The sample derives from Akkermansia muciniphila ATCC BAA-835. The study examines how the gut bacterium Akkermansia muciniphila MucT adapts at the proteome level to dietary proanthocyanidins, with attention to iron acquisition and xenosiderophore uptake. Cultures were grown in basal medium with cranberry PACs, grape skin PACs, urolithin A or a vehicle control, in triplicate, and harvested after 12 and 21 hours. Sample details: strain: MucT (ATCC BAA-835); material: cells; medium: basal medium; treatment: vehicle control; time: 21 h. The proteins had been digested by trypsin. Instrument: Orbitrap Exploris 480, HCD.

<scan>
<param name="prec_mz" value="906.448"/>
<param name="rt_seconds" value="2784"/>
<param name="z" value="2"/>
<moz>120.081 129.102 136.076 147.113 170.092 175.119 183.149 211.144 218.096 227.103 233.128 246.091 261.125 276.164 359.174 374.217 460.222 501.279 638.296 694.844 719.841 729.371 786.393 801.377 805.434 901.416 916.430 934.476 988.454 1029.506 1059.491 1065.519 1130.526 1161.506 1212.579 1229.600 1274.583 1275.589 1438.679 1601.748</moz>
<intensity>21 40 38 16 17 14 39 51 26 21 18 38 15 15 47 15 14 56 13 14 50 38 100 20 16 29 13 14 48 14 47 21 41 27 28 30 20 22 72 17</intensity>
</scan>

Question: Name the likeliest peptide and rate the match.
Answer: LPYPEFMESITDLEK (confidence 90%)

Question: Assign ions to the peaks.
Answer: 147.113 y1; 805.434 y7; 934.476 y8; 1065.519 y9; 1212.579 y10; 1438.679 y12; 719.841 y12(2+); 1601.748 y13; 801.377 y13(2+); 211.144 b2; 129.102 y1-H2O; 729.371 b6-H2O; 183.149 a2; 120.081 imm(F); 136.076 imm(Y)
Probable second peptide in the scan: NMITGAAQMDGAILVVAASDGPMPQTR/3 at m/z 905.78, with 175.119 y1; 246.091 b2; 359.174 b3; 460.222 b4; 501.279 y4; 786.393 y7; 901.416 y8; 988.454 y9; 1059.491 y10; 1130.526 y11; 1161.506 b12; 1229.600 y12; 1274.583 b13